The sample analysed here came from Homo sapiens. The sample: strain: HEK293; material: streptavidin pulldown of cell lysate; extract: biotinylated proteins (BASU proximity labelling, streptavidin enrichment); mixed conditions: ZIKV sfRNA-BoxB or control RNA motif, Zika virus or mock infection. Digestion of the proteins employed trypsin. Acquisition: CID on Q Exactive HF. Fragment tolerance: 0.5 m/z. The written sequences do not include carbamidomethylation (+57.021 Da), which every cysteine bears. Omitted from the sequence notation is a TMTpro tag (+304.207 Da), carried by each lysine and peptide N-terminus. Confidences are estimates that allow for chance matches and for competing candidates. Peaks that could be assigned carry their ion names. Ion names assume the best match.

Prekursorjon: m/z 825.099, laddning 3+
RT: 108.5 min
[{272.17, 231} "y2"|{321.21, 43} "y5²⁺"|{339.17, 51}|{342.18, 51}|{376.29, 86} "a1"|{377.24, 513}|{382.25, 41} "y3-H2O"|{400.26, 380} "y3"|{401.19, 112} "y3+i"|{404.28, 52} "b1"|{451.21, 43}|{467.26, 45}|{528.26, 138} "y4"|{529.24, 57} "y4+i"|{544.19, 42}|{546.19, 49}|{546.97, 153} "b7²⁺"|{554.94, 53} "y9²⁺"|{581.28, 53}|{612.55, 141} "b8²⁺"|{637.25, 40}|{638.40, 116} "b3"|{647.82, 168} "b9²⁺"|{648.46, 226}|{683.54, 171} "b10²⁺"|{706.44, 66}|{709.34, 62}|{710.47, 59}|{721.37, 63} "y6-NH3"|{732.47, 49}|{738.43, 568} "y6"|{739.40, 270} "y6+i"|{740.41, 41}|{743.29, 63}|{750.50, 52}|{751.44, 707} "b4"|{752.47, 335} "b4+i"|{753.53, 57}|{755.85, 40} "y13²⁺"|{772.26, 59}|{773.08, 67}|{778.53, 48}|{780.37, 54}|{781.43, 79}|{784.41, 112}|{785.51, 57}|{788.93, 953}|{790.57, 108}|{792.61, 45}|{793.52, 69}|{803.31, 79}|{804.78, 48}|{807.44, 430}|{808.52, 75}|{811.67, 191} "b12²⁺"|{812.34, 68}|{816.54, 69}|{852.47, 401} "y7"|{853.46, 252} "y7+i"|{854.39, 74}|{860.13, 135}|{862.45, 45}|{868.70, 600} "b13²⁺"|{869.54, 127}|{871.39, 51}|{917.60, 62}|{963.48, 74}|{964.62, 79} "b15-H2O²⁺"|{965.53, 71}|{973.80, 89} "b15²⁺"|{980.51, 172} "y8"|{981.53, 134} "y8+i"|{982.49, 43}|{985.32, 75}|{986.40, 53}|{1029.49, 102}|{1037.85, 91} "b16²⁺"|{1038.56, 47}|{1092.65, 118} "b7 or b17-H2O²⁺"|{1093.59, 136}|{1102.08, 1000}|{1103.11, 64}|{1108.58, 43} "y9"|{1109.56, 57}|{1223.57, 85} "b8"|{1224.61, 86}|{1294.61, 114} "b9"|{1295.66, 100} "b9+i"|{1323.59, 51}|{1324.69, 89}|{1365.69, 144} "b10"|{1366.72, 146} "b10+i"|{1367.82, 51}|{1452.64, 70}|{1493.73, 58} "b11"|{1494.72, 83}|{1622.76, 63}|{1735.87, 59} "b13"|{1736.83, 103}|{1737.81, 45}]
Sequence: VAYIPDEMAAQQNPLQQPR, 99%
Elemental formula: C102[13C]7H174N28[15N]2O33S
Explained intensity: 50%
Backbone bonds with an ion: 15 of 18
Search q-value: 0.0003
Observed mass: 2472.275 Da